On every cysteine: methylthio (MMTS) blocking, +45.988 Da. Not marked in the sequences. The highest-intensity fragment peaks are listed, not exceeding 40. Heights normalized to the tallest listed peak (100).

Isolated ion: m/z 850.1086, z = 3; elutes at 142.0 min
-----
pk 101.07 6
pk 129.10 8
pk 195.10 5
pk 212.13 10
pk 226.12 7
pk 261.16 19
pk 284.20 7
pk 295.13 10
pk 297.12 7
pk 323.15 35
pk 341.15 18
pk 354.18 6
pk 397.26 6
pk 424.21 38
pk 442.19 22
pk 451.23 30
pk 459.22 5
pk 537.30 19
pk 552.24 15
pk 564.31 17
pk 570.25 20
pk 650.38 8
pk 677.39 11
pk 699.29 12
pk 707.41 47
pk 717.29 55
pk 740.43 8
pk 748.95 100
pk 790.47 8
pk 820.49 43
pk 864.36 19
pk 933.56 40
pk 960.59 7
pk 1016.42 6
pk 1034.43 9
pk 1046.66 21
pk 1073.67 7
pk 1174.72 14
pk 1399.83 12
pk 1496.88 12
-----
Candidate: [-17.0265]-QTQTQM[+15.9949]FSTPPQQLILGIIYNK
Conf.: high, 99%
Could also be: none
Modifications: cyclisation to pyroglutamate on the N-terminus and oxidation on M6; Theoretical neutral mass: 2547.3043 Da; Mass error: -0.1 ppm; Bonds covered: 14 of 21; Neutral mass: 2547.304 Da
Annotation:
ion	m/z
imm(Q)	101.07
y2	261.16
int ILG	284.20
b3	341.15
int PQQ	354.18
b4	442.19
int PPQQ	451.23
int TQTQ	459.22
y4	537.30
b5-H2O	552.24
int PPQQL	564.31
b5	570.25
y5	650.38
y6	707.41
b6	717.29
y13-NH3++	740.43
y13++	748.95
y7	820.49
b7	864.36
b9-H2O	1034.43
y9	1046.66
y10	1174.72
y12	1399.83
y13	1496.88

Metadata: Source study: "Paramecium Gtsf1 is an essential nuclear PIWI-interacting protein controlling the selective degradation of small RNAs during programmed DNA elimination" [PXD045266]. Species of origin: Paramecium triaurelia. Anti-FLAG M2 agarose IP of whole-cell lysates; on-bead TCEP/MMTS reduction-alkylation and trypsin digestion; nano-LC RP-18 (0-35% ACN, 160 min) on an Orbitrap Elite with data-dependent MS/MS; label-free quantification. Recorded for this sample: strain: 51; material: whole cells; time: about 1.5 h before onset of autogamy; extract: anti-FLAG immunoprecipitation. The digest was prepared with trypsin. Source instrument: LTQ Orbitrap Elite.